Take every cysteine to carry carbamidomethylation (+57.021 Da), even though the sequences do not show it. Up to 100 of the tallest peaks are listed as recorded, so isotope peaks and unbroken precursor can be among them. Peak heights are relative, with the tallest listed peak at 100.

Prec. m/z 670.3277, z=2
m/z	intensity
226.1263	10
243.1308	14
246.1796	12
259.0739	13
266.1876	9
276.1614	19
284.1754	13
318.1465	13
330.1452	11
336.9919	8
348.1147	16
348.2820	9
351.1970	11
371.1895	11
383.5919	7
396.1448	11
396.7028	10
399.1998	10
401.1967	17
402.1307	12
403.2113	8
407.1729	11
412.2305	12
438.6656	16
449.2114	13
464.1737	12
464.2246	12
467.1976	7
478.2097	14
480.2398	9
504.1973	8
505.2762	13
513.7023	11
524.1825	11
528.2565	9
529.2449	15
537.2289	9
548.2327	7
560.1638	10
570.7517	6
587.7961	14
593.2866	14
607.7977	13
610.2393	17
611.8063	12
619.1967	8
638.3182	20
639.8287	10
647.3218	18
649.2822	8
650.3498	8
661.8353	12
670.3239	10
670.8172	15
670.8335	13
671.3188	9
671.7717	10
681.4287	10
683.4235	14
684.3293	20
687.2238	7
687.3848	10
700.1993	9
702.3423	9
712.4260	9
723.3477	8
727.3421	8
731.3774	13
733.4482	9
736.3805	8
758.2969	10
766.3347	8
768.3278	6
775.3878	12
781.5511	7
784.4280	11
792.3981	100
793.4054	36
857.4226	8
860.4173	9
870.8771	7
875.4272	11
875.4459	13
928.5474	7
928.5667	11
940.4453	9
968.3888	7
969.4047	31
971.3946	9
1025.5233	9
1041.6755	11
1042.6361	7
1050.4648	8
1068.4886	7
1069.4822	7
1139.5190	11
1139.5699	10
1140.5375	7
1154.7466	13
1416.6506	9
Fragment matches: 792.3981 (y7+) | 793.4054 (y7+ isotope) | 638.3182 (parent-CH4SO++) | 401.1967 (b4+) | 284.1754 (y2+) | 775.3878 (y7-NH3+) | 1139.5190 (y10+) | 670.3239 (parent++) | 396.7028 (y7++) | 399.1998 (y3+) | 1050.4648 (y9-H2O+) | 1068.4886 (y9+) | 548.2327 (b5+)
Best candidate: TVAEM[Oxidation]PPAQDHK
Confidence in the match: fairly confident
Competing matches: nothing close
Mods: oxidation on M5
Chemical formula: C56H90N16O20S
Error: +12.7 ppm
Bond coverage: 6 of 11
From protein: Trifunctional purine biosynthetic protein adenosine-3 (Gart, Q64737)
Protein's organism: Mus musculus
Precursor neutral mass: 1338.641 Da

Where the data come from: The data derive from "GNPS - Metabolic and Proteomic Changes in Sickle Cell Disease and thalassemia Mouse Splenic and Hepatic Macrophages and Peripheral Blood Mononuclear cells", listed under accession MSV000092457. This one is from Mus musculus. Recorded for this sample: material: spleen macrophages; health: beta-thalassemia; genotype: Hbbth3/+ (heterozygous beta1/beta2 globin deletion). The protease here was trypsin. Measured on timsTOF Pro 2.